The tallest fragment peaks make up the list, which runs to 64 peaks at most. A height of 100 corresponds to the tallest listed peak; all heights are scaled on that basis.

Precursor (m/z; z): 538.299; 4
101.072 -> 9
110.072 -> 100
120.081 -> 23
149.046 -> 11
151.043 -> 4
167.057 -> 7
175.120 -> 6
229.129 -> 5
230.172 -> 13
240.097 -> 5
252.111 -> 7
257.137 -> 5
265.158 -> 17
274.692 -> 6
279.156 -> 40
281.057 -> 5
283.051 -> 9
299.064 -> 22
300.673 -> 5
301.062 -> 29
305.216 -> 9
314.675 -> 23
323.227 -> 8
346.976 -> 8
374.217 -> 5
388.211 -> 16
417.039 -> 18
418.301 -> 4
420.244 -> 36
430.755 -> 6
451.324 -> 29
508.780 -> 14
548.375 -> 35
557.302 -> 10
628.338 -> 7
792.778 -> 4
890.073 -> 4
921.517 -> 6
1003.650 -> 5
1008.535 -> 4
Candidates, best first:
  (+304.21)-DHAFLQFHNSTPK(+304.21): 0.99
Intensity explained: 63%
Bonds covered: 7 of 12
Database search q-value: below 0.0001
Source protein: Voltage-dependent calcium channel gamma-3 subunit (Cacng3, Q9JJV5)
Residues: 285-297
Protein's organism: Mus musculus
Measured neutral mass: 2149.167 Da
Ions assigned:
ion	m/z
imm H	110.072
b2++	279.156
b1	420.244
y2	548.375
y1	451.324
imm F	120.081
b3++	314.675
b4++	388.211
b6++	508.780
b2	557.302
imm Q	101.072
cleaved tag	305.216
b3	628.338
int HN	252.111
y2++	274.692

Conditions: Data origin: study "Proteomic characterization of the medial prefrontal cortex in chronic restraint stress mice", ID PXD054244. The sample was prepared from Mus musculus. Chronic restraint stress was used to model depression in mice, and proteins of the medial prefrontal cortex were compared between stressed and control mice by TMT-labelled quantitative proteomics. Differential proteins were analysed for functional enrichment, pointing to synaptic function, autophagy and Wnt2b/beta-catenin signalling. Sample conditions: material: medial prefrontal cortex. Protein digestion was performed with trypsin. The mass spectrometer was Orbitrap Fusion Lumos.